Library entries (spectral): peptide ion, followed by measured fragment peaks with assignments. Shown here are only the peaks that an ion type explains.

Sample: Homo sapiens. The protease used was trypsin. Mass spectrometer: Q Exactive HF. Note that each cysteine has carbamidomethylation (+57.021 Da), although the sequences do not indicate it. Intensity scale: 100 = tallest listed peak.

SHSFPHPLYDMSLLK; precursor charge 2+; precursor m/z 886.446
147.112 40 y1
173.127 6 int. SL-CO
183.149 18 int. PL-CO
197.103 11 a2
201.122 7 int. SL
211.143 12 int. PL
225.097 100 b2
235.120 30 int. PH
242.186 8 y2-H2O
260.195 30 y2
294.120 33 b3-H2O
312.129 40 b3
373.279 8 y3
431.202 7 a4
441.190 19 b4-H2O
459.204 10 b4
460.314 9 y4
489.235 17 int. PLYD
591.265 8 b10++
591.355 15 y5
665.318 7 a6
675.302 6 b6-H2O
691.308 19 b12-H2O++
693.319 16 b6
700.311 9 b12++
706.384 8 y6
723.342 7 int. PHPLYD
774.402 6 y13++
869.453 13 y7
1079.564 50 y9
1313.676 26 y11
1381.619 6 b12-H2O
1547.765 7 y13
Chance of being right: 99%